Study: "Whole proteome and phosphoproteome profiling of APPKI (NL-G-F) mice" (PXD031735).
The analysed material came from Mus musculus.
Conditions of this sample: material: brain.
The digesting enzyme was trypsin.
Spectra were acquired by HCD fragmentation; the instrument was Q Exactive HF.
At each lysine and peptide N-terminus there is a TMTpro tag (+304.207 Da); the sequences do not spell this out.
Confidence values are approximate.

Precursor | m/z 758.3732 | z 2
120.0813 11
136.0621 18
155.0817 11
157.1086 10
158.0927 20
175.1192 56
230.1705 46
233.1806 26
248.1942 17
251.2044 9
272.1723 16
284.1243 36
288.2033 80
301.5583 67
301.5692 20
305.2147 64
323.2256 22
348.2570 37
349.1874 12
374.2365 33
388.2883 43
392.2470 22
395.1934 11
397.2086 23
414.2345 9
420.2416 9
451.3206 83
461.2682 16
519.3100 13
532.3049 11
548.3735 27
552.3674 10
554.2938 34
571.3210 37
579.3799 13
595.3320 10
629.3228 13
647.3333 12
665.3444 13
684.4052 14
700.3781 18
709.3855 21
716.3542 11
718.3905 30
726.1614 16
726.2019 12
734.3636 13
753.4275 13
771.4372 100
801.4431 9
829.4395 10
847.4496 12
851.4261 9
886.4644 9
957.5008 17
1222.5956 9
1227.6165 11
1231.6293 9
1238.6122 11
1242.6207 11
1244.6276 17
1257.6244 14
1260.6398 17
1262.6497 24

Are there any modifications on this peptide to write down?
Yes: phosphorylation on S2.

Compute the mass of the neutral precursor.
That works out to 1514.732 Da: (m/z − 1.00728) × 2.

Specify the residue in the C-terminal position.
Arginine, symbol R.

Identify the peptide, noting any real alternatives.
SS[Phospho]ADSLPGELR
Confidence: probable

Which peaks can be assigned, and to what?
m/z 771.44: y7
m/z 288.20: y2
m/z 305.21: cleaved tag
m/z 175.12: y1
m/z 571.32: y5
m/z 284.12: int(PGE)
m/z 554.29: y5-NH3
m/z 397.21: int(LPGE)
m/z 392.25: b1
m/z 709.39: precursor-H3PO4++
m/z 158.09: y1-NH3
m/z 957.50: y9
m/z 461.27: b2-H3PO4
m/z 684.41: y6
m/z 753.43: y7-H2O
m/z 734.36: b5-H3PO4
m/z 647.33: b4-H3PO4
m/z 847.45: b6-H3PO4
m/z 532.30: b3-H3PO4
m/z 157.11: y1-H2O
m/z 886.46: y8